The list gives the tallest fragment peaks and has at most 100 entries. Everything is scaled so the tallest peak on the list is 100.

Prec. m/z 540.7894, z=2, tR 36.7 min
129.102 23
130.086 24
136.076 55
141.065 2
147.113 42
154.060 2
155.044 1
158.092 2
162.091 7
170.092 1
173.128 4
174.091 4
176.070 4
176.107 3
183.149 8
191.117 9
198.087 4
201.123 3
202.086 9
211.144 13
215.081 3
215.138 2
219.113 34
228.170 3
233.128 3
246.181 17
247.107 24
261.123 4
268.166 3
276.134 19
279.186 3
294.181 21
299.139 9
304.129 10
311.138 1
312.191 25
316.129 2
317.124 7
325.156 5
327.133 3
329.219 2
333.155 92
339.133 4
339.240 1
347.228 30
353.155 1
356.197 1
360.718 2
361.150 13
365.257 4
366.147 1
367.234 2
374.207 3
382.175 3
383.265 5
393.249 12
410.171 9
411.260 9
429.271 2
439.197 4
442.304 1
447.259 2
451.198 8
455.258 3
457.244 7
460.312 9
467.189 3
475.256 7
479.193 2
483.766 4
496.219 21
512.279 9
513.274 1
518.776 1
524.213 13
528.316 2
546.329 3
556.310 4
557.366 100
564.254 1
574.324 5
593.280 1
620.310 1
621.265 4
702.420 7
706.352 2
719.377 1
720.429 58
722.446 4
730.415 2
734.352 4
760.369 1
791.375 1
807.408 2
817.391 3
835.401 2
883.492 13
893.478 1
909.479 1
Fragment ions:
147.113 y1 +K
246.181 y2 +V
347.228 y3 +T
460.312 y4 +L
557.366 y5 +P
279.186 y5 2+
720.429 y6 +Y
360.718 y6 2+
883.492 y7 +Y
483.766 y8 2+ +T[Dehydrated]
512.279 y9 2+ +G
198.087 b3 +GGT[Dehydrated]
361.150 b4 +Y
524.213 b5 +Y
621.265 b6 +P
734.352 b7 +L
835.401 b8 +T
129.102 y1-H2O
130.086 y1-NH3
228.170 y2-H2O
329.219 y3-H2O
442.304 y4-H2O
702.420 y6-H2O
475.256 y8-NH3 2+
817.391 b8-H2O
170.092 a3
333.155 a4
496.219 a5
706.352 a7
807.408 a8
141.065 GT[Dehydrated] internal
173.128 TV-CO internal
183.149 PL-CO internal
201.123 TV internal
211.144 PL internal
215.138 LT internal
219.113 T[Dehydrated]Y-CO internal
233.128 YP-CO internal
247.107 T[Dehydrated]Y internal
261.123 YP internal
294.181 PLT-H2O internal
299.139 YY-CO internal
304.129 GT[Dehydrated]Y internal
312.191 PLT internal
327.133 YY internal
374.207 YPL internal
410.171 T[Dehydrated]YY internal
411.260 PLTV internal
467.189 GT[Dehydrated]YY internal
136.076 immonium Y
ID: GGT[Dehydrated]YYPLTVK
P(correct): 90%
Monoisotopic mass: 1079.5651 Da
Precursor error: -0.8 ppm
Matched intensity: 81%
Bond coverage: 9 of 9
Source protein: Propionyl CoA carboxylase beta subunit (lpg1827, Q5ZUH1)
Taxon: Legionella pneumophila
Neutral mass: 1079.564 Da

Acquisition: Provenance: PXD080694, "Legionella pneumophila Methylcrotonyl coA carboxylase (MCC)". Organisms in this study: Legionella pneumophila subsp. pneumophila and Legionella pneumophila subsp. pneumophila str. Philadelphia 1. Sample details: strain: Philadelphia 1 (ATCC 33152); extract: StrepXT affinity purification, SDS-PAGE gel band. Cleavage enzyme: trypsin. The experiment used Orbitrap Exploris 240 as its mass spectrometer.